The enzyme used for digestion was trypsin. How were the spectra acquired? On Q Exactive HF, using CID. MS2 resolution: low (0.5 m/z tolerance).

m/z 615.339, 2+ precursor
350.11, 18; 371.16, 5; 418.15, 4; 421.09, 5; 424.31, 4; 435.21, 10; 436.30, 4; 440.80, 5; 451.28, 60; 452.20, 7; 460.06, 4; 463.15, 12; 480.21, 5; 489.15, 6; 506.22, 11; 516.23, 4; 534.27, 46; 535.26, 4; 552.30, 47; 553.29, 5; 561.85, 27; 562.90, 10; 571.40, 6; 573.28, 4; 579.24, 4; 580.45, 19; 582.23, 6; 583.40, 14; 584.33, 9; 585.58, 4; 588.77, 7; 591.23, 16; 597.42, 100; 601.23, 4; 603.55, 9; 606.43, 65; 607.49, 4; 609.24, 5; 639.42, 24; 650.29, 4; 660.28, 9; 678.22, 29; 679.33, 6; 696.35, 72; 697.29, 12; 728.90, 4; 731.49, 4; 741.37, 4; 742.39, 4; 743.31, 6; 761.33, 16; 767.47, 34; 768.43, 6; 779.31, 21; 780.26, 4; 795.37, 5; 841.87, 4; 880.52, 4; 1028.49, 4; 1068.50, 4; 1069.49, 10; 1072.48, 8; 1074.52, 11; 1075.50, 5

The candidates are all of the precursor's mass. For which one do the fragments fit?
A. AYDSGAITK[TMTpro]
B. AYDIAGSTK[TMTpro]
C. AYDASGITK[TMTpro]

B.

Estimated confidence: 99%
Interpreted peaks:
451.28  y1
552.30  y2
639.42  y3
696.35  y4
767.47  y5
880.52  y6
440.80  y6^2
350.11  b3
463.15  b4
534.27  b5
591.23  b6
678.22  b7
779.31  b8
516.23  b5-H2O
573.28  b6-H2O
660.28  b7-H2O
761.33  b8-H2O
435.21  a4
506.22  a5
650.29  a7
606.43  p-H2O^2
452.20  y1 13C
553.29  y2 13C
697.29  y4 13C
768.43  y5 13C
780.26  b8 13C